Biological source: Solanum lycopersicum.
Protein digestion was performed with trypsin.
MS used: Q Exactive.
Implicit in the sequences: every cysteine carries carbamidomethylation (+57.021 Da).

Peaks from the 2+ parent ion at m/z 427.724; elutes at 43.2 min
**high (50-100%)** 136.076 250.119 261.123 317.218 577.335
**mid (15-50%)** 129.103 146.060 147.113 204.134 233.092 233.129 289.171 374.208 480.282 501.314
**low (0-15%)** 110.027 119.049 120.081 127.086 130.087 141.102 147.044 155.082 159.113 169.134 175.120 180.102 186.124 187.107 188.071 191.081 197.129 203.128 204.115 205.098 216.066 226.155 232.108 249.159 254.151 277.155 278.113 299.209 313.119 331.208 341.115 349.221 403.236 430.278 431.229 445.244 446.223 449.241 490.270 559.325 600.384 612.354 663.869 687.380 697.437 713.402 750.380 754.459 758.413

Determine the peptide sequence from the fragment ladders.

The precursor, m/z 427.724 with charge state 2+, has neutral mass 853.433 Da.

y fragments, read from the C-terminus, starting with one water and one proton (19.018):
y1 147.113: +128.095 = K
y2 204.134: +57.021 = G
y3 317.218: +113.084 = L/I
y4 480.282: +163.064 = Y
y5 577.335: +97.053 = P
Last y -> MH+ (whole peptide): 277.11 = a gap consistent with N + Y

These singly charged ions give only part of the sequence: <gap 277.11>PYLGK. Read L as L or I.

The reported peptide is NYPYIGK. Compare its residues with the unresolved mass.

277.11: NY, 277.106 by calculation
Peptide mass: 853.433 Da (calculated).

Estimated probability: 99%
Assigned peaks: 129.103 y1-H2O | 130.087 y1-NH3 | 136.076 immonium Y | 147.113 y1 | 186.124 y2-H2O | 187.107 y2-NH3 | 204.134 y2 | 233.129 int(YP-CO) | 249.159 int(YI-CO) | 250.119 a2 | 261.123 int(YP) | 277.155 int(YI) | 278.113 b2 | 289.171 y5 2+ | 299.209 y3-H2O | 317.218 y3 | 374.208 int(PYI) | 431.229 int(PYIG) | 480.282 y4 | 577.335 y5